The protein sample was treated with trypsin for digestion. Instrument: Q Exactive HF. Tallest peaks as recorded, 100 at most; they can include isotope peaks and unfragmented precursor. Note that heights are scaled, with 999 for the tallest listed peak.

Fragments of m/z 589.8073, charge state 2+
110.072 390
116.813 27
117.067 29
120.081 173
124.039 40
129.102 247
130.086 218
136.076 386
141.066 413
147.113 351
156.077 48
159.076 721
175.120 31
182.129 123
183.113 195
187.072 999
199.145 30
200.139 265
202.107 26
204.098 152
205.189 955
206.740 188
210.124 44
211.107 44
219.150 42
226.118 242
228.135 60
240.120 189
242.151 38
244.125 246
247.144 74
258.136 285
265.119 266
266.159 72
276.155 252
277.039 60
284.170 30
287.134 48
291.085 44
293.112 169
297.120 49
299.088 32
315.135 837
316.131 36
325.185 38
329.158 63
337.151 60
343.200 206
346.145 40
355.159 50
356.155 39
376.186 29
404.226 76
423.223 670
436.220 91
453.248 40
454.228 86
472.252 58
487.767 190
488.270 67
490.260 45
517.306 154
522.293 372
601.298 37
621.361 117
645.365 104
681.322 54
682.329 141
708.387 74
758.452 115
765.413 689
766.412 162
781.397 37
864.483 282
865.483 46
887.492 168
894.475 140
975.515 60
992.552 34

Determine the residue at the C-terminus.
Residue: lysine (K).

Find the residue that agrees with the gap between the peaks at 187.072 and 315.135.
A difference of 128.063 is observed; it matches glutamine (Q), residue mass 128.059.

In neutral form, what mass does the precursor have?
First m/z − 1.00728, then × 2: 1177.600 Da.

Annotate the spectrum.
[(147.113, "y(1)+"), (276.155, "y(2)+"), (423.223, "y(3)+"), (522.293, "y(4)+"), (621.361, "y(5)+"), (708.387, "y(6)+"), (765.413, "y(7)+"), (864.483, "y(8)+"), (992.552, "y(9)+"), (187.072, "b(2)+"), (315.135, "b(3)+"), (129.102, "y(1)-H2O+"), (130.086, "y(1)-NH3+"), (975.515, "y(9)-NH3+"), (487.767, "y(9)-H2O++"), (297.120, "b(3)-H2O+"), (159.076, "a(2)+"), (287.134, "a(3)+"), (199.145, "internal VV"), (200.139, "internal QV-CO"), (219.150, "internal VF-CO"), (228.135, "internal QV"), (247.144, "internal VF"), (343.200, "internal VGSV"), (376.186, "internal VFE"), (120.081, "immonium F"), (488.270, "y(9)-H2O++ isotope"), (766.412, "y(7)+ isotope"), (865.483, "y(8)+ isotope")]

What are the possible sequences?
GEQVGSVVFEK - near certain

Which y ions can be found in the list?
y1, y2, y3, y4, y5, y6, y7, y8 and y9.